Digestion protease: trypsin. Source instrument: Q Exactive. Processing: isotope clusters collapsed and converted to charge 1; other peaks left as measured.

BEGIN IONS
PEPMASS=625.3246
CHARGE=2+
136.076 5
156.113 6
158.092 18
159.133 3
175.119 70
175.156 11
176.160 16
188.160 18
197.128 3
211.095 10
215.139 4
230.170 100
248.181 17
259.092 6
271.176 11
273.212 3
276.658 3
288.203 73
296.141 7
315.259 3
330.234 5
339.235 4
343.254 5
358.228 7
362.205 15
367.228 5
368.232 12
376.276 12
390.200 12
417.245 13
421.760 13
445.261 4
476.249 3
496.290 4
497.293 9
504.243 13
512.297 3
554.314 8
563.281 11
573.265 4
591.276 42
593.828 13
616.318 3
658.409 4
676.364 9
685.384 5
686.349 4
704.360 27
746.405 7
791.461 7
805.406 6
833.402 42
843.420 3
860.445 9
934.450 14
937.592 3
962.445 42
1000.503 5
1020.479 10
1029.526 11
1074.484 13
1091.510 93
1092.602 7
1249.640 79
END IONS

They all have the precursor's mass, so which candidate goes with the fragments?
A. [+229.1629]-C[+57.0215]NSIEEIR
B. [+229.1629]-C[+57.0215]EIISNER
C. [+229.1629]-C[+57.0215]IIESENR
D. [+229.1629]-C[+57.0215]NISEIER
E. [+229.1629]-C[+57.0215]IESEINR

Candidate A. Matched b and y ions per candidate: 11 for A, 3 for B, 3 for C, 8 for D and 3 for E.

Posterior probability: 0.99
Peaks accounted for: 158.092 [y1-NH3], 175.119 [y1], 230.170 [tag ion], 259.092 [int. EE], 271.176 [y2-NH3], 288.203 [y2], 362.205 [a1], 390.200 [b1], 417.245 [y3], 476.249 [a2], 504.243 [b2], 563.281 [a3], 573.265 [b3-H2O], 591.276 [b3], 616.318 [parent-H2O^2+], 676.364 [a4], 686.349 [b4-H2O], 704.360 [b4], 746.405 [y6], 805.406 [a5], 833.402 [b5], 843.420 [y7-NH3], 860.445 [y7], 934.450 [a6], 962.445 [b6], 1249.640 [parent]